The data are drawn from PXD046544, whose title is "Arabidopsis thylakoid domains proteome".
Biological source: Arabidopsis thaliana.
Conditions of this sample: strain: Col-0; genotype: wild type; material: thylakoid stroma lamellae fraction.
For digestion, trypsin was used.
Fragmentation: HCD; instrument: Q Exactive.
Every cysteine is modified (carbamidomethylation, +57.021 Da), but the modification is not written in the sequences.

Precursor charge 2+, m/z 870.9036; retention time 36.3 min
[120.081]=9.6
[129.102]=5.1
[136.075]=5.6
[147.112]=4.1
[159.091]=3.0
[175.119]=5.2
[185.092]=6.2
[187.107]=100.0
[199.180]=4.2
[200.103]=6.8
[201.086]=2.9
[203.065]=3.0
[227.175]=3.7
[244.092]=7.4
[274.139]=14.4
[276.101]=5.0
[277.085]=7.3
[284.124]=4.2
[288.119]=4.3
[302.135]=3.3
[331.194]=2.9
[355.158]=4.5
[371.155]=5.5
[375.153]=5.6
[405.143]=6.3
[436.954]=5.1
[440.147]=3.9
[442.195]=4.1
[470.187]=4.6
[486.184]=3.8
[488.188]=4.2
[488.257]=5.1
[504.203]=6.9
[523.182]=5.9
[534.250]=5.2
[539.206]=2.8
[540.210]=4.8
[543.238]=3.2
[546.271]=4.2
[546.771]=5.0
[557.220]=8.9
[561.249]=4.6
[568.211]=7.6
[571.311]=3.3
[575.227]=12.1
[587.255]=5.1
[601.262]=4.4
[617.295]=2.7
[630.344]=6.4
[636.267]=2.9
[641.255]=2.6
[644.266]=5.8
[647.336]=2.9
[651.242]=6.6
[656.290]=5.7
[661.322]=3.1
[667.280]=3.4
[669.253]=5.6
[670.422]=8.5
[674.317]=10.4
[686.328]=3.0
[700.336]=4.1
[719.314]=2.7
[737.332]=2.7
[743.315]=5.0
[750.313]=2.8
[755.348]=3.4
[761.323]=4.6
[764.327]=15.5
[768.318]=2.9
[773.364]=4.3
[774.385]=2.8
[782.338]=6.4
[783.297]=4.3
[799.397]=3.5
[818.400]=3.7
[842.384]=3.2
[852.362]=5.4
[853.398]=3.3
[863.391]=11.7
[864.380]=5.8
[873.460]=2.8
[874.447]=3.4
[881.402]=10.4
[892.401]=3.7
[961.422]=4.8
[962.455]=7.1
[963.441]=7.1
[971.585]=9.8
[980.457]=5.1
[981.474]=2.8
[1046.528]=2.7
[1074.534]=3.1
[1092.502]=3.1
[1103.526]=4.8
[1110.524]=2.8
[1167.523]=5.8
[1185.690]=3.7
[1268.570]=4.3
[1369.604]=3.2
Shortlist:
1) GAM[Oxidation]EYTIVVAETADSPA [99%]
Calculated monoisotopic mass: 1739.7924 Da
Precursor mass error: +0.2 ppm
Share of listed intensity explained: 43%
Cleavages seen: 10 of 16
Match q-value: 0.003
Protein's organism: Arabidopsis thaliana
Annotated peaks: 136.075 -> Imm-Y, 187.107 -> y2, 274.139 -> y3, 276.101 -> b3, 284.124 -> int AET-H2O, 288.119 -> int TAD, 302.135 -> int AET, 371.155 -> y4-H2O, 375.153 -> int TADS, 405.143 -> b4, 440.147 -> int M[Oxidation]EY, 442.195 -> y5-H2O, 540.210 -> a5, 543.238 -> y6-H2O, 561.249 -> y6, 568.211 -> b5, 641.255 -> a6, 651.242 -> b6-H2O, 669.253 -> b6, 743.315 -> y8-H2O, 761.323 -> y8, 764.327 -> b7-H2O, 782.338 -> b7, 842.384 -> y9-H2O, 863.391 -> b8-H2O, 881.402 -> b8, 962.455 -> b9-H2O